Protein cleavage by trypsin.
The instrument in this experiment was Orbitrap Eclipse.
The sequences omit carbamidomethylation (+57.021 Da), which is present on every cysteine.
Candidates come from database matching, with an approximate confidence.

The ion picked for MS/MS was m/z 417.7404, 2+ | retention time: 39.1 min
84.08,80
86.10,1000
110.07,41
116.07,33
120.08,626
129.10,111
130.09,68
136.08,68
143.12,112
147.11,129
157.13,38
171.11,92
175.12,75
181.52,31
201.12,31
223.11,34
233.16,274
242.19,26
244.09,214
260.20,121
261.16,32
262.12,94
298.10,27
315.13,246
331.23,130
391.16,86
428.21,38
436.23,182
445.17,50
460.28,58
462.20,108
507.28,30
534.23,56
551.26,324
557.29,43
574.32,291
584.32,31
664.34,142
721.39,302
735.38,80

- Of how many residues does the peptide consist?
  7 residues in total.

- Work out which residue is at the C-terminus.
  Lysine [K].

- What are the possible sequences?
  LFNEALK (firm)

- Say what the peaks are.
  imm. K-17 84.08
imm. L/I 86.10
imm. F 120.08
y1-18 129.10
y1-17 130.09
y1 147.11
a2 233.16
y2-18 242.19
internal-NE 244.09
y2 260.20
b2 261.16
internal-FN 262.12
internal-NEA 315.13
y3 331.23
internal-FNE 391.16
internal-NEAL 428.21
y4 460.28
internal-FNEA 462.20
y5-17 557.29
y5 574.32
y6 721.39

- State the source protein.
  Glycogen debranching enzyme (TGME49_226910, S8EXR5), residues 410 to 416.

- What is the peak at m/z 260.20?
  The m/z 260.20 peak is y2, meaning the last 2 residues (LK), charge 1+.